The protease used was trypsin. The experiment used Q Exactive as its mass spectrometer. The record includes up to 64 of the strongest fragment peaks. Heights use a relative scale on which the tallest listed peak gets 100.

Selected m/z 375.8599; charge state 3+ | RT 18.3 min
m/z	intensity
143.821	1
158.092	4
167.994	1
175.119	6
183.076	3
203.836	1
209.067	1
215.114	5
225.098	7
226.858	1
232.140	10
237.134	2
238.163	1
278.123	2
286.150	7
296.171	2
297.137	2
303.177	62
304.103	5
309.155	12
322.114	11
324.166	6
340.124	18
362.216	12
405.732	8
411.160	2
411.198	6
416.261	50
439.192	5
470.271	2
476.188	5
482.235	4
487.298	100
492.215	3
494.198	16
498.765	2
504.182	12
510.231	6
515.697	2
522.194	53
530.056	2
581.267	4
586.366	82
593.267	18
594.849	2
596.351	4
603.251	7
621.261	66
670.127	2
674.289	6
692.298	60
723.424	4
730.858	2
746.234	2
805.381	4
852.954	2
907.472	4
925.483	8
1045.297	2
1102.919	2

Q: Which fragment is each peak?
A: 158.092 is y1-NH3, 175.119 is y1, 183.076 is b2-H2O, 215.114 is y2-NH3, 225.098 is internal SH, 232.140 is y2, 237.134 is internal HV, 286.150 is y3-NH3, 303.177 is y3, 322.114 is internal DSH-H2O, 324.166 is internal SHV, 340.124 is internal DSH, 362.216 is y7^2+, 405.732 is y8^2+, 411.160 is internal ADSH, 416.261 is y4, 439.192 is internal DSHV, 470.271 is y5-NH3, 487.298 is y5, 498.765 is y10^2+, 522.194 is b5-H2O, 586.366 is y6, 621.261 is b6-H2O, 692.298 is b7-H2O, 723.424 is y7, 805.381 is b8-H2O, 907.472 is y9-H2O, 925.483 is y9

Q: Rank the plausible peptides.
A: EADSHVAIAGR
Confidence in the match: 99%

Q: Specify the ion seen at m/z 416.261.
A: The m/z 416.261 peak is y4, meaning the last 4 residues (IAGR), charge 1+.

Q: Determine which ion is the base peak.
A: At m/z 487.298: y5, corresponding to the last 5 residues (AIAGR), charge 1+.